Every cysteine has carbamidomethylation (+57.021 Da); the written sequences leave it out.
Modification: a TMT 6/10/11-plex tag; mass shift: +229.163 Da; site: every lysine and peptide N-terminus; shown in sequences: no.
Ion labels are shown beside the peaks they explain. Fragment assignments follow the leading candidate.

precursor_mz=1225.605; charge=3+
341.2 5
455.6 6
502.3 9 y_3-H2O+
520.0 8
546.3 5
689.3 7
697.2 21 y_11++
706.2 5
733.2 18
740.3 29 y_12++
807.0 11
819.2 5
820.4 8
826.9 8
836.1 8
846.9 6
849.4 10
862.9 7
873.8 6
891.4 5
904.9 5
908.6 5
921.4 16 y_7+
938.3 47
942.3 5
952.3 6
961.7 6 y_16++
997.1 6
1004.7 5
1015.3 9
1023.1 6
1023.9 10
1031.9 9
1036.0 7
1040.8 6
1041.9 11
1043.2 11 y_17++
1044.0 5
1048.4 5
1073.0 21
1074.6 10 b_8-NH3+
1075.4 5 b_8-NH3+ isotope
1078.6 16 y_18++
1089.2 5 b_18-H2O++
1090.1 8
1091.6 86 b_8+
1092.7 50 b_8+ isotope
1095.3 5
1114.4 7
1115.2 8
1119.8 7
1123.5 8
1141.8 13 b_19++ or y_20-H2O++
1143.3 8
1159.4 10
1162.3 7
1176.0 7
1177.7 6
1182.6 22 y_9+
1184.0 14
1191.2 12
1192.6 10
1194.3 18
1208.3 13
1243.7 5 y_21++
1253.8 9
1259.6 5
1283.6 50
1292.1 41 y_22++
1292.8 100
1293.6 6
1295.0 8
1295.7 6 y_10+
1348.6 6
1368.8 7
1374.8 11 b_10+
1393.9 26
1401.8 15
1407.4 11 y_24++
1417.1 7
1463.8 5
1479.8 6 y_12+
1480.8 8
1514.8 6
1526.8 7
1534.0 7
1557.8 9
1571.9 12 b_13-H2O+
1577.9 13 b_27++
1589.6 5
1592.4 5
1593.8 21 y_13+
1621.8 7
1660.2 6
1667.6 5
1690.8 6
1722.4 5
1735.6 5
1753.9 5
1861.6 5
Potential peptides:
1. YLLNGAMVPWSGAYDNVNSPICTSQDASGK isolated at M+1, likely
2. YLLN[+0.9840]GAMVPWSGAYDNVNSPICTSQDASGK, long shot
Protein match: Succinate-semialdehyde dehydrogenase, mitochondrial (PAPYR_4398, A0ABQ8UMG2)
Organism: Paratrimastix pyriformis

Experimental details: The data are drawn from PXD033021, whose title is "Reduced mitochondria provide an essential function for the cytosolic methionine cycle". Sample from Paratrimastix pyriformis. Sample conditions: material: cells; tmt channels: differential centrifugation subcellular fractions (LOPIT). The protein sample was treated with trypsin for digestion. The measurements used Orbitrap Fusion as the mass spectrometer and CID for fragmentation. Fragments were measured at unit resolution, so match them within 0.5 m/z.